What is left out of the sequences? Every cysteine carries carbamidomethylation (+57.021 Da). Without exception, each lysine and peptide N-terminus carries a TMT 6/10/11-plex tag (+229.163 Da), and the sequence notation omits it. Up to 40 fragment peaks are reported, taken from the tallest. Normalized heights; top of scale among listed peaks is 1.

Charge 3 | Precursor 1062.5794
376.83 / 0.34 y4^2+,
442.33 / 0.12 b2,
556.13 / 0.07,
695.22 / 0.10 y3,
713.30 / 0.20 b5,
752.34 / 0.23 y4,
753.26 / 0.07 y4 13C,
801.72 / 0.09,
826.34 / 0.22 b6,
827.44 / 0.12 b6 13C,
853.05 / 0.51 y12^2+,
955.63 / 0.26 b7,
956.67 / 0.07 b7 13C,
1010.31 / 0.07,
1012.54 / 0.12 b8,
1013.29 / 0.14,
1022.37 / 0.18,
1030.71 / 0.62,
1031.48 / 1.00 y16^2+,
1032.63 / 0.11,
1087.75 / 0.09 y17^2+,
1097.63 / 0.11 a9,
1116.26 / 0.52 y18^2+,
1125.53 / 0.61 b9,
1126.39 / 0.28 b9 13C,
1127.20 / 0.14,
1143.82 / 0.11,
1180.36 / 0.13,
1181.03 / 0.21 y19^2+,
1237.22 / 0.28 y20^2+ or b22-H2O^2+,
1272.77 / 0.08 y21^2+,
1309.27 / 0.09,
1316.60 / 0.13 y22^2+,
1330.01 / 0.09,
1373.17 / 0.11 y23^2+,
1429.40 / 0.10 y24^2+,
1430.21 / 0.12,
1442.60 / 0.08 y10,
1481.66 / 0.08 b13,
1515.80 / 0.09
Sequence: VLLSAIEGIPGSDYVNANYIDGYRK (prob. 0.99)
Formula: C139[13C]8H231N33[15N]2O43
Calculated mass: 3184.7174 Da
Matched intensity: 75%
Backbone bonds with an ion: 13 of 24
Measured neutral mass: 3184.716 Da
Stretches of unproven order: P10-D13, Y14-V15, N16-D21, Y23-K25

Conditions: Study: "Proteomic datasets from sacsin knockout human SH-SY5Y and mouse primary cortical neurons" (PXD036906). The sample is from Mus musculus. Enzyme: trypsin. Fragmentation used: CID. Fragment m/z values are accurate only to about 0.5.